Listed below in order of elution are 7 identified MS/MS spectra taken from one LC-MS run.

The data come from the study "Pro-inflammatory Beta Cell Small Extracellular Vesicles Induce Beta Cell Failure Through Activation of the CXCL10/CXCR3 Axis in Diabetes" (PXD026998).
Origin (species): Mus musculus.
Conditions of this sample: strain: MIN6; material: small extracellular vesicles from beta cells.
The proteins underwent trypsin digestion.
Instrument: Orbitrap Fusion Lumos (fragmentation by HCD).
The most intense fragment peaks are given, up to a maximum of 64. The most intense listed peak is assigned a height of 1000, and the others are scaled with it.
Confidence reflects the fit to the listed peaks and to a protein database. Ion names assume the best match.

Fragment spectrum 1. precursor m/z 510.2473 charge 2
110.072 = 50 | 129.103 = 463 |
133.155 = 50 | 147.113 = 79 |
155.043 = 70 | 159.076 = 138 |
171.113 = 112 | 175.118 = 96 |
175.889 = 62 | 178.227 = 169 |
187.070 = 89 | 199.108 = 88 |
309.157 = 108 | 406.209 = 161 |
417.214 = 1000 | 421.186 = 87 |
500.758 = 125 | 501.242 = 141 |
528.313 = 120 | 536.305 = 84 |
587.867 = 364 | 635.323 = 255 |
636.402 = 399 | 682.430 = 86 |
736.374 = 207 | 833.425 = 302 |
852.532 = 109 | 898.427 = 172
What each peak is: 129.10 y1-H2O; 147.11 y1; 159.08 a2; 171.11 internal PT-CO; 187.07 b2; 199.11 internal PT; 309.16 y5-H2O^2; 417.21 y7^2; 421.19 y3; 501.24 prec-H2O^2; 635.32 y5; 736.37 y6; 833.43 y7
Best candidate: GEPTTLNC[Carbamidomethyl]K
Confidence: confident
Elemental formula: C41H70N12O16S
Precursor mass error: +4.6 ppm
Precursor neutral mass: 1018.480 Da
Residues the ladder does not order: G1-E2, T5-L6, N7-C8

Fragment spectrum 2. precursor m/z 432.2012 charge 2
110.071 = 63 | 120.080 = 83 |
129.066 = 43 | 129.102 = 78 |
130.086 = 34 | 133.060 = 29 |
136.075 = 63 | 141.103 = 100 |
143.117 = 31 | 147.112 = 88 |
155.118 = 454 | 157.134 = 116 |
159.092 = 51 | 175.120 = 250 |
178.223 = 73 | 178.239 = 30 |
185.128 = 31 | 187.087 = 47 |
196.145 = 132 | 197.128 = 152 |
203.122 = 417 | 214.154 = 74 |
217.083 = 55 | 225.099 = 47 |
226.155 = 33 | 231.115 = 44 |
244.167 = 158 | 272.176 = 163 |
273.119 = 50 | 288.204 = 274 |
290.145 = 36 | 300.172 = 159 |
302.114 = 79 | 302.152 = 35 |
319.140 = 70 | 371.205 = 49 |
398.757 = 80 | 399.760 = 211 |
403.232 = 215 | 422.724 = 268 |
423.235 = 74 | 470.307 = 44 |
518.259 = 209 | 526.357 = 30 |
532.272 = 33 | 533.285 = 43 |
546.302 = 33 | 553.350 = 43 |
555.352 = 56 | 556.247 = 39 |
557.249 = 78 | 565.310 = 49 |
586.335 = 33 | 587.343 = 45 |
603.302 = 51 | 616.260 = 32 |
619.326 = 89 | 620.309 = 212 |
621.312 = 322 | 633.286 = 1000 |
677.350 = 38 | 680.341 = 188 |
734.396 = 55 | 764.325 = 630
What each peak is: 175.12 y1; 203.12 a2; 231.12 b2; 273.12 y2-NH3; 290.15 y2; 403.23 y3; 518.26 y4; 556.25 b5-H2O; 616.26 y5-NH3; 633.29 y5; 764.33 y6
Best candidate: VMDDLDR
Confidence: confident
Elemental formula: C34H58N10O14S
Precursor mass error: +2.8 ppm
Precursor neutral mass: 862.388 Da
Residues the ladder does not order: none

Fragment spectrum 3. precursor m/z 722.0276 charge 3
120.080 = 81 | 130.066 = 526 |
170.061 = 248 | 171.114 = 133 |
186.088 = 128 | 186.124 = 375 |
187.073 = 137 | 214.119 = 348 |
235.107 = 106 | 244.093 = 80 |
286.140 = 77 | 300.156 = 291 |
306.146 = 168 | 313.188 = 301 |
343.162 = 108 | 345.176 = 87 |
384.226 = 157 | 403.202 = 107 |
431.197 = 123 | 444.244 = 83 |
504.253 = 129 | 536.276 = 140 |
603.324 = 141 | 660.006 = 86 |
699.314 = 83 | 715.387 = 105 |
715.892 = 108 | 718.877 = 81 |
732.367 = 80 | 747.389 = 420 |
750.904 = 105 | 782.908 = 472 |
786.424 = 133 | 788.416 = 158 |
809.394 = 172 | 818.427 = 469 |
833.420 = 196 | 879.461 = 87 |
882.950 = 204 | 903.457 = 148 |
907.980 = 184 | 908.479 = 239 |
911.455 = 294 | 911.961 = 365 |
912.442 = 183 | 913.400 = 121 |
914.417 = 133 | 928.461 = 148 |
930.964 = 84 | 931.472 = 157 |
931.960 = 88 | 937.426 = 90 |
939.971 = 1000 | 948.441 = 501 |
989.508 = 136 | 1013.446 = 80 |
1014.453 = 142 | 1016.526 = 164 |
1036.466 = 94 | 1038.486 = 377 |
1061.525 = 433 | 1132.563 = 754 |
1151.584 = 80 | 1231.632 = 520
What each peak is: 187.07 b2; 244.09 internal GGE; 286.14 b3; 343.16 b4; 660.01 y19^3; 715.39 y13-CH4SO^2; 715.89 y13-CH4SO^2 M+1; 718.88 y12^2; 747.39 y13^2; 750.90 y14-CH4SO^2; 782.91 y14^2; 786.42 y15-CH4SO^2; 818.43 y15^2; 879.46 y17-CH4SO^2; 882.95 y16^2; 911.46 y17^2; 911.96 y17^2 M+1; 930.96 y18-H2O^2; 931.47 y18-H2O^2 M+1; 939.97 y18^2; 989.51 y19^2; 1151.58 y9
Best candidate: ADVGGEAAGTAINHSHM[Oxidation]LLQR
Confidence: fairly confident
Elemental formula: C89H146N30O31S
Precursor mass error: +5.5 ppm
Precursor neutral mass: 2163.061 Da
Residues the ladder does not order: A1-D2, T10-I12, N13-R21
Further peaks fit a co-eluting peptide: NVVALDTEVTNNR, charge 2, m/z 722.88; its peaks: 214.12 b2; 313.19 b3; 384.23 b4; 504.25 y4; 603.32 y5; 732.37 y6; 833.42 y7; 948.44 y8; 1061.53 y9; 1132.56 y10; 1231.63 y11

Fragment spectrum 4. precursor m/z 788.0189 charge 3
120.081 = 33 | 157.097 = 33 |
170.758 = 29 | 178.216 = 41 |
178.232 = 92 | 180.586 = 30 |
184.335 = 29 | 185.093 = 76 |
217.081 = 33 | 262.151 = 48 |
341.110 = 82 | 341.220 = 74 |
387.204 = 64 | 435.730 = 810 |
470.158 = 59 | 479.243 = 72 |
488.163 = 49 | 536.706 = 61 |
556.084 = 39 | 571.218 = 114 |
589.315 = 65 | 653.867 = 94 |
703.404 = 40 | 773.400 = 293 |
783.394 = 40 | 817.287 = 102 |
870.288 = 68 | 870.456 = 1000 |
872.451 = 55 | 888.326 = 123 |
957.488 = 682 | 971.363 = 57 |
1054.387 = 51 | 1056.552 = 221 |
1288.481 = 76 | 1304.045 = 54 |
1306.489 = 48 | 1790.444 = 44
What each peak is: 157.10 internal SP-CO; 185.09 internal SP; 217.08 internal SE; 262.15 y2; 341.11 b3-H2O; 387.20 y7^2; 435.73 y8^2; 470.16 b4-H2O; 479.24 y9^2; 488.16 b4; 589.32 y5; 773.40 y7; 817.29 b7; 870.46 y8; 888.33 b8; 957.49 y9; 971.36 b9-H2O; 1056.55 y10; 1288.48 b12-H2O; 1306.49 b12
Best candidate: ENDEEEAATTSEVSPPSPMVSR
Confidence: fairly confident
Elemental formula: C95H152N26O42S
Precursor mass error: +3.0 ppm
Precursor neutral mass: 2361.035 Da
Residues the ladder does not order: E1-E4, E5-A7, T9-E12, P16-S17, P18-V20, S21-R22

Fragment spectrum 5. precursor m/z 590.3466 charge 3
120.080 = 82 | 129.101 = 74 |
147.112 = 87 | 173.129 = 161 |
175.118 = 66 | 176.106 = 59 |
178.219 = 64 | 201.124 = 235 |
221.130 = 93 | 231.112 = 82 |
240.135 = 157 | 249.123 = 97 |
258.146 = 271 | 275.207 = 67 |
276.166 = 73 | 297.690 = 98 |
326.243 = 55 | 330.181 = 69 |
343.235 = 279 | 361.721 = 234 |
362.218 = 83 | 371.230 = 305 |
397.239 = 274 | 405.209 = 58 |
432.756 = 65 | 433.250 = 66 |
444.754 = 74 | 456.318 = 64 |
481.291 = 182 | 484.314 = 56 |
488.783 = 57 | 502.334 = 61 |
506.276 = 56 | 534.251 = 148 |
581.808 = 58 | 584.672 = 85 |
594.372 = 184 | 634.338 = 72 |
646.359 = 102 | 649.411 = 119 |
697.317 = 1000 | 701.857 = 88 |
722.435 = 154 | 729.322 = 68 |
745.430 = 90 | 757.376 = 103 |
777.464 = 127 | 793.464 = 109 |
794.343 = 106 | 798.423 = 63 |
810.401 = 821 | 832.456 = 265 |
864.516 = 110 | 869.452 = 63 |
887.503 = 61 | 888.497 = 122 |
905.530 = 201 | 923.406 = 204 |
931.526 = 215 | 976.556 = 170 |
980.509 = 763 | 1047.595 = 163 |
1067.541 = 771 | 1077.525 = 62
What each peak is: 120.08 imm. F; 129.10 y1-H2O; 147.11 y1; 275.21 y2; 297.69 b6^2; 361.72 b7^2; 397.24 b8^2; 432.76 b9^2; 444.75 y7-NH3^2; 481.29 b5; 488.78 y8^2; 502.33 y4; 584.67 prec-NH3^3; 594.37 b6; 634.34 b12^2; 649.41 y5; 722.44 b7; 777.46 y6; 793.46 b8; 864.52 b9; 888.50 y7-NH3; 905.53 y7; 976.56 y8; 1047.60 y9
Best candidate: ARPGVLQAAQQFNIKK
Confidence: confident
Elemental formula: C79H133N25O21
Precursor mass error: +4.1 ppm
Precursor neutral mass: 1768.018 Da
Residues the ladder does not order: A1-V5, N13-I14
Further peaks fit a co-eluting peptide: ISGLIYEETR, charge 2, m/z 590.82; its peaks: 175.12 y1; 201.12 b2; 258.15 b3; 276.17 y2; 371.23 b4; 405.21 y3; 484.31 b5; 534.25 y4; 697.32 y5; 810.40 y6; 980.51 y8; 1067.54 y9

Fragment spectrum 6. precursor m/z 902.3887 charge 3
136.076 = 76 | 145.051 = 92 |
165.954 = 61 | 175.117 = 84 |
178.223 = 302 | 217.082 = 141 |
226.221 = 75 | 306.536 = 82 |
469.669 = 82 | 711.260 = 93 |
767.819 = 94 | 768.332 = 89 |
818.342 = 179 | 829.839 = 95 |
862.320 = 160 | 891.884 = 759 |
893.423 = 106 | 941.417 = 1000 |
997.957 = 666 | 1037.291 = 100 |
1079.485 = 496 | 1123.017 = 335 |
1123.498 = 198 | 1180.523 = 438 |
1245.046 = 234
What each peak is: 136.08 imm. Y; 175.12 y1; 217.08 b2; 711.26 b6; 767.82 y12^2; 818.34 y13^2; 891.88 y14^2; 941.42 y15^2; 997.96 y16^2; 1079.49 y17^2; 1123.02 y18^2; 1180.52 y19^2; 1245.05 y20^2
Best candidate: TDEDSYIVFTYRPC[Carbamidomethyl]GC[Carbamidomethyl]C[Carbamidomethyl]SYVGR
Confidence: fairly confident
Elemental formula: C115H169N31O39S3
Precursor mass error: +3.2 ppm
Precursor neutral mass: 2704.144 Da
Residues the ladder does not order: T1-D2, Y11-G21

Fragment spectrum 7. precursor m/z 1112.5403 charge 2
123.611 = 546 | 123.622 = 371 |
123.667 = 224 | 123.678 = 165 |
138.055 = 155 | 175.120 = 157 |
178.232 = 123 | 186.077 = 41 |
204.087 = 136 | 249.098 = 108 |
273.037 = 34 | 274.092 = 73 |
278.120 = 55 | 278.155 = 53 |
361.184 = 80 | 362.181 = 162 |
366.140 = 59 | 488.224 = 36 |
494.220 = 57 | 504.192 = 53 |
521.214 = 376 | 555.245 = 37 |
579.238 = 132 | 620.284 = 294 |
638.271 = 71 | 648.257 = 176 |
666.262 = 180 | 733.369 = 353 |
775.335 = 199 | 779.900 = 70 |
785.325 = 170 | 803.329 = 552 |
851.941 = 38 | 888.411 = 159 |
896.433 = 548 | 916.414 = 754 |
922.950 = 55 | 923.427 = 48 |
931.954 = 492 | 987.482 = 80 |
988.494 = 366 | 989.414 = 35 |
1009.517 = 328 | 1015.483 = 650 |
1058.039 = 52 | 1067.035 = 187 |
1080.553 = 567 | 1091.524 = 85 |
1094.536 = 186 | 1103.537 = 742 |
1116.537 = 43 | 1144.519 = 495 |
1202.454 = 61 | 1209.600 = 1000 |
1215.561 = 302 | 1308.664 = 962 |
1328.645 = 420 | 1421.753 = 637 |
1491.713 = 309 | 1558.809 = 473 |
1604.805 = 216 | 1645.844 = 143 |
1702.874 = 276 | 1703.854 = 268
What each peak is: 175.12 y1; 249.10 b2; 361.18 y3; 362.18 b3; 504.19 y4-NH3; 521.21 y4; 579.24 b5; 620.28 y5; 638.27 a6; 648.26 b6-H2O; 666.26 b6; 733.37 y6; 775.34 a7; 785.33 b7-H2O; 803.33 b7; 851.94 y15^2; 896.43 y7; 916.41 b8; 922.95 y16-H2O^2; 931.95 y16^2; 987.48 a9; 988.49 y17^2; 1009.52 y8; 1015.48 b9; 1080.55 y9; 1103.54 prec-H2O^2; 1116.54 a10; 1144.52 b10; 1209.60 y10; 1215.56 b11; 1308.66 y11; 1328.65 b12; 1421.75 y12; 1491.71 b13; 1558.81 y13; 1604.81 b14; 1645.84 y14; 1702.87 y15; 1703.85 b15
Best candidate: [Gln->pyro-Glu]-QHLC[Carbamidomethyl]GSHLVEALYLVC[Carbamidomethyl]GER
Confidence: confident
Elemental formula: C96H150N28O29S2
Precursor mass error: +4.3 ppm
Precursor neutral mass: 2223.066 Da
Residues the ladder does not order: Q1-H2, G17-E18